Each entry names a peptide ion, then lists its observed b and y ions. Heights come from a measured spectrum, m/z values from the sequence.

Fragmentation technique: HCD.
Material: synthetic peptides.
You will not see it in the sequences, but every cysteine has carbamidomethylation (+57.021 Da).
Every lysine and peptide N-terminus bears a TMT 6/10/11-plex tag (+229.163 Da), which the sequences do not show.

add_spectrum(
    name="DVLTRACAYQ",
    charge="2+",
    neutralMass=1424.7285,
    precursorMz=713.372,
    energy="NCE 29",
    ions=[
    (147.076,520,"y1"),
    (310.140,380,"y2"),
    (345.197,730,"b1"),
    (381.177,50,"y3"),
    (407.753,230,"b5^2+"),
    (443.271,120,"b6^2+"),
    (444.266,260,"b2"),
    (523.287,200,"b7^2+"),
    (541.208,30,"y4"),
    (557.350,320,"b3"),
    (558.805,380,"b8^2+"),
    (640.337,1000,"b9^2+"),
    (658.397,160,"b4"),
    (768.346,60,"y6"),
    (814.498,30,"b5"),
    (982.477,200,"y8"),
    (1081.546,400,"y9"),
    (1116.603,70,"b8"),
    (1279.667,80,"b9")
]
)

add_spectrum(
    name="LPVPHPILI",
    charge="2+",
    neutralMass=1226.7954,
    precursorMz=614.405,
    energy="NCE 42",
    ions=[
    (245.186,80,"y2"),
    (343.254,310,"b1"),
    (387.247,270,"b5^2+"),
    (435.774,40,"b6^2+"),
    (440.307,80,"b2"),
    (455.323,30,"y4"),
    (492.316,20,"b7^2+"),
    (539.375,1000,"b3"),
    (636.428,50,"b4"),
    (773.487,150,"b5")
]
)

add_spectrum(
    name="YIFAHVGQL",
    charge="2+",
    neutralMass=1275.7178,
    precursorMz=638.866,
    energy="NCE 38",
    ions=[
    (260.160,20,"y2"),
    (317.182,20,"y3"),
    (393.234,100,"b1"),
    (416.250,10,"y4"),
    (431.245,470,"b5^2+"),
    (480.779,60,"b6^2+"),
    (506.318,140,"b2"),
    (509.290,100,"b7^2+"),
    (553.309,30,"y5"),
    (573.319,40,"b8^2+"),
    (653.386,290,"b3"),
    (724.423,1000,"b4"),
    (861.482,100,"b5")
]
)

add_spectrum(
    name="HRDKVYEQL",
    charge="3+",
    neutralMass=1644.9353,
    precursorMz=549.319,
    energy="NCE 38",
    ions=[
    (132.102,387,"y1"),
    (260.160,205,"y2"),
    (262.169,182,"b2^2+"),
    (319.682,682,"b3^2+"),
    (367.229,182,"b1"),
    (498.311,159,"b4^2+"),
    (547.845,250,"b5^2+"),
    (629.377,296,"b6^2+"),
    (638.357,182,"b3"),
    (640.364,159,"y8^2+"),
    (693.898,1000,"b7^2+"),
    (757.928,454,"b8^2+"),
    (1008.593,182,"y6"),
    (1123.620,68,"y7")
]
)

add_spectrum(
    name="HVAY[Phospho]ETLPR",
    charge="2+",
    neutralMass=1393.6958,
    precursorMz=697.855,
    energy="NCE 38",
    ions=[
    (175.119,320,"y1"),
    (272.172,1000,"y2"),
    (367.229,810,"b1"),
    (385.256,150,"y3"),
    (390.686,130,"b4^2+"),
    (455.207,140,"b5^2+"),
    (466.298,480,"b2"),
    (486.303,290,"y4"),
    (505.731,80,"b6^2+"),
    (537.335,230,"b3"),
    (615.346,50,"y5"),
    (780.364,140,"b4"),
    (858.376,50,"y6"),
    (909.407,170,"b5"),
    (929.413,340,"y7"),
    (1010.455,170,"b6"),
    (1028.481,440,"y8"),
    (1123.539,150,"b7")
]
)

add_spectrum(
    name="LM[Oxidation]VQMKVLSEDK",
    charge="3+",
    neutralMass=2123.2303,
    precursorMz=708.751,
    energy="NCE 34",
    ions=[
    (343.254,400,"b1"),
    (376.276,1000,"y1"),
    (491.303,200,"y2"),
    (603.361,400,"b6^2+"),
    (638.897,400,"y7^2+"),
    (652.895,400,"b7^2+"),
    (704.418,400,"y8^2+"),
    (707.377,600,"y4"),
    (768.447,200,"y9^2+"),
    (817.981,200,"y10^2+"),
    (820.461,400,"y5"),
    (874.988,400,"b11^2+")
]
)

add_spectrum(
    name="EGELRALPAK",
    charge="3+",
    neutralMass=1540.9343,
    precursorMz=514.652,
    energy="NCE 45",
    ions=[
    (272.686,130,"y3^2+"),
    (359.213,270,"b1"),
    (376.276,650,"y1"),
    (407.735,360,"b5^2+"),
    (416.234,230,"b2"),
    (443.253,60,"b6^2+"),
    (447.313,470,"y2"),
    (499.340,180,"y7^2+"),
    (544.366,1000,"y3"),
    (545.277,950,"b3"),
    (548.322,20,"b8^2+"),
    (583.840,20,"b9^2+"),
    (592.372,80,"y9^2+"),
    (658.361,240,"b4"),
    (728.487,90,"y5"),
    (814.462,50,"b5"),
    (998.583,10,"b7")
]
)

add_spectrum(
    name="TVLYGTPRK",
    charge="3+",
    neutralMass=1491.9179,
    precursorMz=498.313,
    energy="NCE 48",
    ions=[
    (315.218,90,"y3^2+"),
    (331.218,640,"b1"),
    (376.276,870,"y1"),
    (394.253,40,"y5^2+"),
    (430.286,1000,"b2"),
    (475.785,50,"y6^2+"),
    (532.327,60,"y7^2+"),
    (543.370,860,"b3"),
    (559.332,50,"b8^2+"),
    (581.861,60,"y8^2+"),
    (629.430,50,"y3"),
    (706.434,140,"b4"),
    (763.455,170,"b5"),
    (787.499,60,"y5"),
    (864.503,30,"b6"),
    (950.562,40,"y6"),
    (961.556,30,"b7"),
    (1063.646,50,"y7")
]
)